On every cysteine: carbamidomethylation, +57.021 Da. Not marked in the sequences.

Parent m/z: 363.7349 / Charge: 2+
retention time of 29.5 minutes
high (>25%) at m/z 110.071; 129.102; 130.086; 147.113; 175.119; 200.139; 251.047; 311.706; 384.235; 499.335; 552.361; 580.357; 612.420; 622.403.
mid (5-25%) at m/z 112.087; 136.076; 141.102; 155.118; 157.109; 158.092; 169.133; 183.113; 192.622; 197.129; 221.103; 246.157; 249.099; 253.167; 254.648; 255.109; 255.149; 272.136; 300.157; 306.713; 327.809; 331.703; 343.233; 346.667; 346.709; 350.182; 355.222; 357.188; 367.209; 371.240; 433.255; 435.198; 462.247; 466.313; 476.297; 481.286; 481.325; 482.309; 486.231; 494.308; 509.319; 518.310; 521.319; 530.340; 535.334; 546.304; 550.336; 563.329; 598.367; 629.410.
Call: GLGRPVK
Reliability: 50%
Close rivals: GGLRPVK - 30%
Two adjacent residues could be the other way round.
Neutral mass: 725.455 Da
Peak identities for the first candidate:
147.113 y1 +K
343.233 y3 +PV
499.335 y4 +R
384.235 b4
192.622 b4++
481.286 b5 +P
580.357 b6 +V
129.102 y1-H2O
130.086 y1-NH3
481.325 y4-H2O
482.309 y4-NH3
367.209 b4-NH3
563.329 b6-NH3
200.139 a3
552.361 a6
355.222 prec-NH3++
112.087 imm(R-NH3)

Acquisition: Proteins were subjected to digestion with trypsin. Instrument: Orbitrap Exploris 480, HCD.